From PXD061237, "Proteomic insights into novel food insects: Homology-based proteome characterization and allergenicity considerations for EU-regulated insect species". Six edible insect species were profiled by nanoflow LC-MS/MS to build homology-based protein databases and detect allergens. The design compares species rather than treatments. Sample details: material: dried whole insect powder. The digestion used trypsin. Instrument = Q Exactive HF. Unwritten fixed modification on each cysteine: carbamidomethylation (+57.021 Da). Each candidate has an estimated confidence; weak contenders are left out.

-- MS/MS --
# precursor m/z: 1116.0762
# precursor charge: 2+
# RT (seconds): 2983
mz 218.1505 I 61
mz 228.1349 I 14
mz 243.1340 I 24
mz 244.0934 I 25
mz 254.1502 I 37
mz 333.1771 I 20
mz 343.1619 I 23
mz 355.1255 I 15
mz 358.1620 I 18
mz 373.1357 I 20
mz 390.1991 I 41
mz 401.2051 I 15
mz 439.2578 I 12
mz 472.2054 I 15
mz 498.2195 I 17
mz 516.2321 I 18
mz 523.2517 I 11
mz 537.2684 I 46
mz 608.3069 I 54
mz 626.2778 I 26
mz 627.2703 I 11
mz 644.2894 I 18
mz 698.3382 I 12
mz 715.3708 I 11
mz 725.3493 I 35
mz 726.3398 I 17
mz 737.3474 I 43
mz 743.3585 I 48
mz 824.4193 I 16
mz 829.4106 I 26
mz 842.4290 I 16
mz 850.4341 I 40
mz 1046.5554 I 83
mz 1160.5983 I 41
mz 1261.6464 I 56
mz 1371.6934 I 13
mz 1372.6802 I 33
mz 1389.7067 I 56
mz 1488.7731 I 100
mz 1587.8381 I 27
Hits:
1) GTLEDQVVQTNPVLEAFGN(deam)AK (prob. 0.99)
Molecular formula: C97H155N25O35; Calculated monoisotopic mass: 2230.1117 Da; Mass error: +11.7 ppm; Explained intensity: 95%; Bonds covered: 15 of 20; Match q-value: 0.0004; From protein: Myosin heavy chain isoform L (Mhc, A0A1B1NJ80); Order not shown by the fragments: G1-E4, P12-V13, A20-K21
Assigned peaks: [(218.1505, "y2"), (333.1771, "y3"), (390.1991, "y4"), (537.2684, "y5"), (608.3069, "y6"), (737.3474, "y7"), (850.4341, "y8"), (1046.5554, "y10"), (1160.5983, "y11"), (1261.6464, "y12"), (1389.7067, "y13"), (1488.7731, "y14"), (1587.8381, "y15"), (401.2051, "b4"), (516.2321, "b5"), (644.2894, "b6"), (743.3585, "b7"), (842.4290, "b8"), (1371.6934, "y13-18"), (1372.6802, "y13-17"), (254.1502, "b3-18"), (498.2195, "b5-18"), (626.2778, "b6-18"), (627.2703, "b6-17"), (725.3493, "b7-18"), (726.3398, "b7-17"), (824.4193, "b8-18"), (228.1349, "int(QV)"), (243.1340, "int(LE)"), (244.0934, "int(DQ)"), (343.1619, "int(DQV)"), (355.1255, "int(EDQ-18)"), (358.1620, "int(LED)"), (373.1357, "int(EDQ)"), (439.2578, "int(PVLE)"), (472.2054, "int(EDQV)")]